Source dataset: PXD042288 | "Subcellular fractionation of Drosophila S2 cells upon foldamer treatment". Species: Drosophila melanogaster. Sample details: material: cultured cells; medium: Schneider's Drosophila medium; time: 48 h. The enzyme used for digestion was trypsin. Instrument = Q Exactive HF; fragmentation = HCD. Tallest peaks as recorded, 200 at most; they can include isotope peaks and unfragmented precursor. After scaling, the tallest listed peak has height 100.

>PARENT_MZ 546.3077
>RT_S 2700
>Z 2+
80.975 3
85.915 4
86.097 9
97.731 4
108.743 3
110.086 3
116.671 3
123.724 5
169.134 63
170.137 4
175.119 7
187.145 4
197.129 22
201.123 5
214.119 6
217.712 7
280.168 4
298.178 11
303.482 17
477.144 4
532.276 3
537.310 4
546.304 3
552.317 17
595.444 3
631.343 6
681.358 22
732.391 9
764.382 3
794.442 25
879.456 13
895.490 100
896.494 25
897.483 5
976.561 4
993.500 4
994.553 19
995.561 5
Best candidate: PVTLEYITR [0.99]
Molecular formula: C50H82N12O15 | Mass error: -1.3 ppm | Matched intensity: 74% | Bonds covered: 6 of 8 | Taxon: Drosophila melanogaster | Termini: one end was not made by the enzyme
Explained peaks: 86.097 imm(L/I) | 169.134 a2+ | 170.137 a2+ 13C | 175.119 y1+ | 197.129 b2+ | 201.123 internal-VT | 280.168 b3-H2O+ | 298.178 b3+ | 537.310 prec-H2O++ | 552.317 y4+ | 681.358 y5+ | 794.442 y6+ | 895.490 y7+ | 896.494 y7+ 13C | 994.553 y8+ | 995.561 y8+ 13C